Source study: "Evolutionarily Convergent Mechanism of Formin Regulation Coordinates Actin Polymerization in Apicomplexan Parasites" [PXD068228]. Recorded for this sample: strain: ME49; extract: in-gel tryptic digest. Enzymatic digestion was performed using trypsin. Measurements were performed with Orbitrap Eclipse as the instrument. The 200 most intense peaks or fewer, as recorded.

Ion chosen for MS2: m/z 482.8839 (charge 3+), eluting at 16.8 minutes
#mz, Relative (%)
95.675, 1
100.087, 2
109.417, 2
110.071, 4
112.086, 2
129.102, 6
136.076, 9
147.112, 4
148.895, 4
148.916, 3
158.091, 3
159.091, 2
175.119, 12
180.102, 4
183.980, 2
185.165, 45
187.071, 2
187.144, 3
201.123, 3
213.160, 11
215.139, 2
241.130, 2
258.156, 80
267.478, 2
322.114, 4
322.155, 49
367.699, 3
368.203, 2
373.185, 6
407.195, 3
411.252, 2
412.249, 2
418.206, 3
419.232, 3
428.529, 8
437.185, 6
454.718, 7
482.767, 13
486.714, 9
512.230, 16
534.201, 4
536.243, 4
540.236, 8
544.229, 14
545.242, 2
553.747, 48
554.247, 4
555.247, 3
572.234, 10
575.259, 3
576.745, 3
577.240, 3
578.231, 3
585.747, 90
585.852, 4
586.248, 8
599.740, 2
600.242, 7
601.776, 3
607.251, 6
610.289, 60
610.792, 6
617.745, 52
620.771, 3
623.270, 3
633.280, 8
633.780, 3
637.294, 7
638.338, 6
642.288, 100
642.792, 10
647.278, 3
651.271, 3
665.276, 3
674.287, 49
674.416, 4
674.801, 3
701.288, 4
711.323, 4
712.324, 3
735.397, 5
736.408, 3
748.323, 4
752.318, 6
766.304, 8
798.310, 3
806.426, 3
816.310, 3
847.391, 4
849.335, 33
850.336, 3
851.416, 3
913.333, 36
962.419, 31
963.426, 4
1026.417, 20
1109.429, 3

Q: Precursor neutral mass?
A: Computed: 1445.630 Da. Method: (m/z − 1.00728) × 3.

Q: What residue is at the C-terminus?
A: Arginine (R).

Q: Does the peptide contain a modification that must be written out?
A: Reportable modification: yes; oxidation on M3 and oxidation on M10.

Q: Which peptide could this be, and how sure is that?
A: {"VLM(ox)DRDTYDM(ox)R": "99%"}

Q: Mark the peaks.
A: y10-CH4SO++ 642.288, y9-CH4SO++ 585.747, y2-CH4SO 258.156, y9++ 617.745, y10++ 674.287, y2 322.155, a2 185.165, y8-CH4SO++ 512.230, y8++ 544.229, y1 175.119, b2 213.160, y10-CH4SO++ isotope 642.792, y7++ 486.714, imm. Y 136.076, y9-CH4SO++ isotope 586.248, y7-CH4SO++ 454.718, y5-CH4SO 637.294, y4 600.242, y3-CH4SO 373.185, y6-CH4SO 752.318, y3 437.185, y5 701.288, y4-CH4SO 536.243, M(ox)DRD internal 534.201, b7 847.391, y6 816.310, y6-H2O 798.310, y1-NH3 158.091, y10-H2O++ 665.276, imm. R-NH3 112.086

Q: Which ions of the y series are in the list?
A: y1, y2, y3, y4, y5, y6, y7, y8, y9 and y10.

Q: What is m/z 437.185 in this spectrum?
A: The ion observed at m/z 437.185 is y3. It represents the last 3 residues (DMR), charge 1+.